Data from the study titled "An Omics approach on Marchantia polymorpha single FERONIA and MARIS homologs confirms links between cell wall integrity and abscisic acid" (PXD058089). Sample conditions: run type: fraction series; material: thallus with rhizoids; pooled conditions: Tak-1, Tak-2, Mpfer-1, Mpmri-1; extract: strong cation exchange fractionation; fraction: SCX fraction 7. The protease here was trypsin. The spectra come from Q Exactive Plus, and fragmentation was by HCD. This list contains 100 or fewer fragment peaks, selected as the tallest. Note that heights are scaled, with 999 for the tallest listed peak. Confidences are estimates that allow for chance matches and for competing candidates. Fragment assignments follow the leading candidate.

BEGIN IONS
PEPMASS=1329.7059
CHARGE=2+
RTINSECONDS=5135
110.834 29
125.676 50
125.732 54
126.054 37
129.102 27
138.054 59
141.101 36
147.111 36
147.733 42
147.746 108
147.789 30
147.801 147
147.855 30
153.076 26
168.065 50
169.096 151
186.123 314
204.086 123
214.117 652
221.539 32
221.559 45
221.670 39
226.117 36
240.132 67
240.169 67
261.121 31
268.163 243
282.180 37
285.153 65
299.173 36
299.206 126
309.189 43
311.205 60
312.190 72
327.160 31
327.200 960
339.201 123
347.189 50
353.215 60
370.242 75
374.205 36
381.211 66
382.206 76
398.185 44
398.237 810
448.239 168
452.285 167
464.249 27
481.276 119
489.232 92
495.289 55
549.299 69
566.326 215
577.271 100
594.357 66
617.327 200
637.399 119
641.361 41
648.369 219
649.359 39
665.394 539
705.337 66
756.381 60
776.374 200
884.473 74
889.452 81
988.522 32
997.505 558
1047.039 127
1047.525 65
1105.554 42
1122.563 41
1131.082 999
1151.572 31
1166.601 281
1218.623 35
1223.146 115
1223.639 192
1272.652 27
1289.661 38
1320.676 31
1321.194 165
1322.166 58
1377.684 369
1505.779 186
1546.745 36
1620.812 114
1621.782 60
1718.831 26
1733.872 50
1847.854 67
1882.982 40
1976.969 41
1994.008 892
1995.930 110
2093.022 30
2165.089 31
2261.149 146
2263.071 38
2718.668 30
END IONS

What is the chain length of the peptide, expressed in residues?
24 amino acid residues.

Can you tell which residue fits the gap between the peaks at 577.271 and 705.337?
A residue mass of 128.059, that of glutamine (Q), matches the observed gap of 128.066.

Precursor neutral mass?
From (m/z − 1.00728) × 2 we get 2657.397 Da.

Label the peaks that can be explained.
147.111,y1
347.189,y3
448.239,y4
577.271,y5
705.337,y6
776.374,y7
889.452,y8
988.522,y9
1151.572,y10
1377.684,y12
1505.779,y13
1620.812,y14
1733.872,y15
1994.008,y17
997.505,y17^2
1047.039,y18^2
2261.149,y20
1131.082,y20^2
1166.601,y21^2
1223.146,y22^2
214.117,b2
327.200,b3
398.237,b4
495.289,b5
566.326,b6
665.394,b7
641.361,b12^2
129.102,y1-18
1976.969,y17-17
1122.563,y20-17^2
309.189,b3-18
381.211,b4-17
549.299,b6-17
648.369,b7-17
186.123,a2
299.206,a3
370.242,a4
637.399,a7
1320.676,prec-18^2
1321.194,prec-17^2
141.101,int. AP-28
169.096,int. AP
240.132,int. APA
261.121,int. PY
268.163,int. PAV
282.180,int. LAP
339.201,int. APAV
353.215,int. LAPA
374.205,int. PYL
489.232,int. PYLD
617.327,int. PYLDK
1223.639,y22^2 iso1

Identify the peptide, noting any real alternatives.
NVLAPAVPYLDKPEYVIAQETAEK (prob. 0.99)

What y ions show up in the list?
y1, y3, y4, y5, y6, y7, y8, y9, y10, y12, y13, y14, y15, y17, y18, y20, y21 and y22.

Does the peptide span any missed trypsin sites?
Missed sites: 0.

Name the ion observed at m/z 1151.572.
The ion y10 gives the peak at m/z 1151.572; it corresponds to the last 10 residues (YVIAQETAEK), charge 1+.

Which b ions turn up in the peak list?
b2, b3, b4, b5, b6, b7 and b12.